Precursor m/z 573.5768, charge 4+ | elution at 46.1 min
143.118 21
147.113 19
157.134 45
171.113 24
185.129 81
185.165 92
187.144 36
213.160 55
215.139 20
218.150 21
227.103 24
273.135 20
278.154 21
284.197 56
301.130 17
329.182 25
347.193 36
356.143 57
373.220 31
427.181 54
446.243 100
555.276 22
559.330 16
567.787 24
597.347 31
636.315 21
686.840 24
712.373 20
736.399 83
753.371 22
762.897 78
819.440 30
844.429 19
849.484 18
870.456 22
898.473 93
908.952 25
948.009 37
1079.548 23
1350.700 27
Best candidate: IAVLVGTITDDLRVHEIPAMK, firm
Molecular formula: C102H175N27O30S
Theoretical neutral mass: 2290.2719 Da
Explained intensity: 59%
Bond coverage: 12 of 20
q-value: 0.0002
Precursor neutral mass: 2290.278 Da
Fragment ions: 143.118 [int AV-CO], 147.113 [y(1)], 157.134 [a(2)], 171.113 [int AV], 185.129 [b(2)], 185.165 [int VL-CO], 187.144 [int TI-CO], 213.160 [int VL], 215.139 [int TI], 278.154 [y(2)], 284.197 [b(3)], 446.243 [y(4)], 559.330 [y(5)], 597.347 [y(10)²⁺], 712.373 [y(12)²⁺], 762.897 [y(13)²⁺], 819.440 [y(14)²⁺], 898.473 [y(16)²⁺], 948.009 [y(17)²⁺]

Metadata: The sample was prepared from Arabidopsis thaliana. Enzymatic digestion was performed using trypsin. Acquisition: HCD on Q Exactive HF.